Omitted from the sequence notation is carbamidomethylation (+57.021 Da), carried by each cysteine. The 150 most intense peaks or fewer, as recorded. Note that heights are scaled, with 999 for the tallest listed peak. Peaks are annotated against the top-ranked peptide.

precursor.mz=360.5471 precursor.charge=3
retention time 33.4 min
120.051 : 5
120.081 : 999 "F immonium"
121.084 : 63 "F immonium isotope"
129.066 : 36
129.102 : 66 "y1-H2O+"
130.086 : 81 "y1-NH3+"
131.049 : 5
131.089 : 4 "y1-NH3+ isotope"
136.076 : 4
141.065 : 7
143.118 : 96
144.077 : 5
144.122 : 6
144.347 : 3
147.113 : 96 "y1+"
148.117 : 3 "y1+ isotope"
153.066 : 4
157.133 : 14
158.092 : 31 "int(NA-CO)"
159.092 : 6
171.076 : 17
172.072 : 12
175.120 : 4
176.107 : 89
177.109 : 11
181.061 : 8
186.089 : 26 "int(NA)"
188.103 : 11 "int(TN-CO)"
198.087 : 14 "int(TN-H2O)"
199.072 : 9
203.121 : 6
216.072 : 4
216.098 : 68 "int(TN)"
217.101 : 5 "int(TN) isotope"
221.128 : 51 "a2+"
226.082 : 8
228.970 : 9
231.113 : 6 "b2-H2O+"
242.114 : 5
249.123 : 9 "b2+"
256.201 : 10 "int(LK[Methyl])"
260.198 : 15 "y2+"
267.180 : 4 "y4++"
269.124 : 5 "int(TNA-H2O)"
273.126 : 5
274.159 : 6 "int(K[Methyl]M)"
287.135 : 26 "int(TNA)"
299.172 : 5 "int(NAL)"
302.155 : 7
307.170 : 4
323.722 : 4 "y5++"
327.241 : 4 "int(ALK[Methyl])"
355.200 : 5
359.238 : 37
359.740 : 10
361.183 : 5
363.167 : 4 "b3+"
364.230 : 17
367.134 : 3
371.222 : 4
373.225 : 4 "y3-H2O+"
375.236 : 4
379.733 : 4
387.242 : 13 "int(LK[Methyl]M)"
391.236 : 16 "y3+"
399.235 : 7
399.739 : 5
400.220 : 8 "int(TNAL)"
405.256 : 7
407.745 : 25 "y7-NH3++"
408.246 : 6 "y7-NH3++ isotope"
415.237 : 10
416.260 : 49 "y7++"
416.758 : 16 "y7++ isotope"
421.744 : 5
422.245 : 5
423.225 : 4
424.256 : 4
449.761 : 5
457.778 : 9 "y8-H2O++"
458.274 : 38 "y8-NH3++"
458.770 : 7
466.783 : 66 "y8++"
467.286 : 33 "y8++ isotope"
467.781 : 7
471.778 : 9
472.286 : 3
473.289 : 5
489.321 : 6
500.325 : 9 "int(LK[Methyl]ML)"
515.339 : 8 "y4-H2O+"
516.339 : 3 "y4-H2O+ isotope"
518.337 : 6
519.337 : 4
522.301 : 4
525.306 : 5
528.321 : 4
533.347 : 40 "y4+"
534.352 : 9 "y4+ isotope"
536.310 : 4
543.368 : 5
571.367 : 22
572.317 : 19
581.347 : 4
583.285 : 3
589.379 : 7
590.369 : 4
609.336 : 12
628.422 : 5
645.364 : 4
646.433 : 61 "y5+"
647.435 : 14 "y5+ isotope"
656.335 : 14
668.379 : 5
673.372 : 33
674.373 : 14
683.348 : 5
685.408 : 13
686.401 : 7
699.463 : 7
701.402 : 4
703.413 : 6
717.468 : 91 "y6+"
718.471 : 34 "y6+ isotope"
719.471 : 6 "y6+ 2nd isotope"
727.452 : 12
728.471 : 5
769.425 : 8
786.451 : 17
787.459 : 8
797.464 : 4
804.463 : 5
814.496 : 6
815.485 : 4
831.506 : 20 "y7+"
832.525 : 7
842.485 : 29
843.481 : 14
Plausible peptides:
- FTNALK[Methyl]MLK (0.90)
Modified residues: methylation on K6
Formula: C50H86N12O12S
Calculated mass: 1078.6209 Da
Explained intensity: 71%
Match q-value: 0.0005
Residues whose order the peaks leave open: none

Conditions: Conditions of this sample: organism: Metallosphaera javensis; material: whole cells; treatment: none (host monoculture). Proteolytic enzyme: trypsin. Acquisition details: instrument Orbitrap Exploris 480, fragmentation HCD.